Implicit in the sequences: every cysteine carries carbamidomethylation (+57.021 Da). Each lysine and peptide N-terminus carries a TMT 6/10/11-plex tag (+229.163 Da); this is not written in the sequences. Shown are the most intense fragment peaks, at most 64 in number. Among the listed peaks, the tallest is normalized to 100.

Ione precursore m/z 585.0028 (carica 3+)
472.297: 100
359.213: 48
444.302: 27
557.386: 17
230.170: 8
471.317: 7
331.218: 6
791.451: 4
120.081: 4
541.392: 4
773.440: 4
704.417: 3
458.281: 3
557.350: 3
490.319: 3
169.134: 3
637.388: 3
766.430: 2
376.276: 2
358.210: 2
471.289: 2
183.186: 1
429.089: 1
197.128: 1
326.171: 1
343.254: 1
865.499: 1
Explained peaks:
376.276	y1
490.319	y2
637.388	y3
766.430	y4
865.499	y5
343.254	b1
458.281	b2
557.350	b3
704.417	b4
791.451	b5
773.440	b5-H2O
120.081	immonium F
230.170	intact tag
ID: IDVFSPVEFNK - 90%
Mods: only the fixed ones
Elemental formula: C77[13C]8H131N15[15N]2O22
Theoretical neutral mass: 1751.9864 Da
Explained intensity: 16%
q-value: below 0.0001
Species: Rattus norvegicus
Measured neutral mass: 1751.987 Da

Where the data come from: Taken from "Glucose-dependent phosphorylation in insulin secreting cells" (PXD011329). Sample source (organism): Rattus norvegicus. The sample: strain: INS-1E; material: cell lysate; medium: Krebs-Ringer bicarbonate HEPES buffer; multiplexed conditions: high glucose 16.7 mM and low glucose 2.5 mM at 5, 30 and 60 min. Digestion was done with trypsin. Data were collected on LTQ Orbitrap Elite.